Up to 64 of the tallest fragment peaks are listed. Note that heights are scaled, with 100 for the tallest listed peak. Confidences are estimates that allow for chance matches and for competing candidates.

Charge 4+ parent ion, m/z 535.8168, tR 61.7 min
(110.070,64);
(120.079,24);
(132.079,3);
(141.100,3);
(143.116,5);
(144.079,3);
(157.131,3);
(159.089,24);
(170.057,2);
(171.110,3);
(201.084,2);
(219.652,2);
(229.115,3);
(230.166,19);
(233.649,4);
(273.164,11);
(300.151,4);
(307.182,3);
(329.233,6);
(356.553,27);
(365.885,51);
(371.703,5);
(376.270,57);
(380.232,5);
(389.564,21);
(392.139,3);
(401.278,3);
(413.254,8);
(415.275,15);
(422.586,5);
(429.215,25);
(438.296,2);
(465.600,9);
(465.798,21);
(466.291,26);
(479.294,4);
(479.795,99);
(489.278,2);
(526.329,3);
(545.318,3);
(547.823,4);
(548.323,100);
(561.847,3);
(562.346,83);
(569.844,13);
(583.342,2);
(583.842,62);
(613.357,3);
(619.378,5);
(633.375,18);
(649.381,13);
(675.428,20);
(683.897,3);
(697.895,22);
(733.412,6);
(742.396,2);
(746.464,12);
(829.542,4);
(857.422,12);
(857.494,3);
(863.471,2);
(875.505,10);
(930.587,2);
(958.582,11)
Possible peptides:
  [+229.1629]-K[+229.1629]LEEHAVEALWK[+229.1629] 99%
Modified residues: a TMT 6/10/11-plex tag on the N-terminus, a TMT 6/10/11-plex tag on K1 and a TMT 6/10/11-plex tag on K12
Elemental formula: C91[13C]12H165N20[15N]3O25
Monoisotopic mass: 2139.2661 Da
Error: -13.0 ppm
Bonds covered: 9 of 11
Organism: Mus musculus
Order not fixed by the main ion series: K1-E3
Marked peaks:
376.270 → y1
562.346 → y2
675.428 → y3
746.464 → y4
875.505 → y5
829.542 → b3
415.275 → b3^2+
958.582 → b4
479.795 → b4^2+
548.323 → b5^2+
365.885 → b5^3+
583.842 → b6^2+
389.564 → b6^3+
633.375 → b7^2+
422.586 → b7^3+
697.895 → b8^2+
465.600 → b8^3+
733.412 → b9^2+
489.278 → b9^3+
545.318 → y2-NH3
273.164 → y2-NH3^2+
857.494 → y5-H2O
930.587 → a4
143.116 → int. AV-CO
171.110 → int. AV
201.084 → int. EA
229.115 → int. VE
300.151 → int. AVE
110.070 → H immonium
159.089 → W immonium
230.166 → cleaved tag

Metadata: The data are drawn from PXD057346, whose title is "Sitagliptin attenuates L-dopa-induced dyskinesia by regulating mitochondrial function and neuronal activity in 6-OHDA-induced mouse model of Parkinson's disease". Sampled organism(s): Mus musculus. Recorded for this sample: run type: fraction series; material: striatum; mixed conditions: vehicle + L-dopa and sitagliptin + L-dopa; fraction: fraction 07. The protein sample was treated with trypsin for digestion. Instrument used: Orbitrap Exploris 240. Fragmentation used: HCD.